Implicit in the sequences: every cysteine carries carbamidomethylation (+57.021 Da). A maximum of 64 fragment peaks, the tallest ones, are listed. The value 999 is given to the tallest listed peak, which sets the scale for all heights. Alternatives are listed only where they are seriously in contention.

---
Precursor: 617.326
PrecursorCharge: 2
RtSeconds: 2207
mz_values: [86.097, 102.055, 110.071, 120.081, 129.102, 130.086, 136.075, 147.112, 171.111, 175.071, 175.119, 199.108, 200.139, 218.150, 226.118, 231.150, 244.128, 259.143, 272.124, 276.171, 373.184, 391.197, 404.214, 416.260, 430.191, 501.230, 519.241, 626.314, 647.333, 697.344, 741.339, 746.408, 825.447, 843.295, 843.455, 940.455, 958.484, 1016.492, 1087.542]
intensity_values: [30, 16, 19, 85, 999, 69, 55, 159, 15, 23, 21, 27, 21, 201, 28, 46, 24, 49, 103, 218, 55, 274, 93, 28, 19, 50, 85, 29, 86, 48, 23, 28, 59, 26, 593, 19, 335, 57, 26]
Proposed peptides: {"FKDPVKDGEAK": "secure, 99%"}
Formula: C55H88N14O18 | Monoisotopic mass: 1232.6401 Da | Backbone bonds with an ion: 8 of 10 | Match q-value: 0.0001 | Taxon: Mus musculus | Order not shown by the fragments: F1-K2, G8-E9
Assigned peaks:
  102.055 E immonium
  120.081 F immonium
  129.102 y1-H2O
  130.086 y1-NH3
  147.112 y1
  200.139 y2-H2O
  218.150 y2
  244.128 int KD
  259.143 b2-NH3
  276.171 b2
  373.184 b3-H2O
  391.197 b3
  404.214 y4
  430.191 int KDGE
  501.230 y5-H2O
  519.241 y5
  626.314 int PVKDGE
  647.333 y6
  746.408 y7
  825.447 y8-H2O
  843.455 y8
  958.484 y9
  1087.542 b10

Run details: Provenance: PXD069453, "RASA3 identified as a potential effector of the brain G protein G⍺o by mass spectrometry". Sample organism: Mus musculus. The study asks whether activated Gαo directly binds effector proteins in the brain. Gαo complexes were immunopurified from mouse brain lysates pretreated with GDP or GTPγS, with control IgG immunoprecipitations as negative controls, in triplicate, and analysed by LC-MS/MS to find proteins enriched with active Gαo. Sample conditions: material: whole brain lysate immunoprecipitate; treatment: anti-Gαo IP, GTPγS; dose: 100 µM nucleotide; extract: gel plug in-gel tryptic digest. Proteins were cut into peptides with trypsin. Instrument: Q Exactive Plus.